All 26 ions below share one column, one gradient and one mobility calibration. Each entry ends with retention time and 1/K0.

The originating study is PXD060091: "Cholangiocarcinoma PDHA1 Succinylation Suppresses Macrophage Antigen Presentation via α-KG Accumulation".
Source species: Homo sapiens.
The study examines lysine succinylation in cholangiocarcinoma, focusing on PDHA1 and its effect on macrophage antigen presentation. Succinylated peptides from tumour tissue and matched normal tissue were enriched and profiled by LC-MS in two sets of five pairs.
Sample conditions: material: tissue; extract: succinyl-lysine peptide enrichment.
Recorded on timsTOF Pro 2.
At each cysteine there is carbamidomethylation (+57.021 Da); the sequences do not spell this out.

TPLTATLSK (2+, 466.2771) RT 21.2 min; 1/K0 = 0.819
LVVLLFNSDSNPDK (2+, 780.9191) RT 49.9 min; 1/K0 = 1.043
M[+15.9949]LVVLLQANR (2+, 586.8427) RT 38.6 min; 1/K0 = 0.922
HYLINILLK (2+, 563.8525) RT 45.8 min; 1/K0 = 0.942
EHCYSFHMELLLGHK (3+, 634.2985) RT 36.1 min; 1/K0 = 0.894
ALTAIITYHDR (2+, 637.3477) RT 28.6 min; 1/K0 = 0.987
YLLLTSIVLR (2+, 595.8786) RT 56.6 min; 1/K0 = 0.957
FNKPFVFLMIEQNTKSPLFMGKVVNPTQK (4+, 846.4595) RT 53.7 min; 1/K0 = 1.081
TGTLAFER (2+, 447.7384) RT 21.0 min; 1/K0 = 0.806
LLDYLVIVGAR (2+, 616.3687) RT 54.1 min; 1/K0 = 0.937
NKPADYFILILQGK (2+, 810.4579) RT 53.9 min; 1/K0 = 1.079
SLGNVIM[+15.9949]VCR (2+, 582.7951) RT 29.4 min; 1/K0 = 0.883
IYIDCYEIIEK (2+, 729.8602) RT 42.9 min; 1/K0 = 1.021
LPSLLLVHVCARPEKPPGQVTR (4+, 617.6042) RT 36.1 min; 1/K0 = 0.956
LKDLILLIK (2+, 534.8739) RT 44.7 min; 1/K0 = 0.898
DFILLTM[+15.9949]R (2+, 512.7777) RT 45.3 min; 1/K0 = 0.861
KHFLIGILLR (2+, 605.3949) RT 41.0 min; 1/K0 = 0.947
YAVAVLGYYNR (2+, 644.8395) RT 39.4 min; 1/K0 = 0.960
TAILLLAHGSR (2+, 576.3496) RT 29.8 min; 1/K0 = 0.945
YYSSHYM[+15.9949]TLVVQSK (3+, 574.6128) RT 21.7 min; 1/K0 = 0.813
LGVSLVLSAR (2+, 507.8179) RT 42.0 min; 1/K0 = 0.848
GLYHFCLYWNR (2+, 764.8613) RT 45.1 min; 1/K0 = 1.047
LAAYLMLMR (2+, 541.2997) RT 50.1 min; 1/K0 = 0.888
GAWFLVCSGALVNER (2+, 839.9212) RT 52.9 min; 1/K0 = 1.086
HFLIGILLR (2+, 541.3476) RT 51.4 min; 1/K0 = 0.914
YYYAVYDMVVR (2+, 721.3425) RT 47.3 min; 1/K0 = 1.007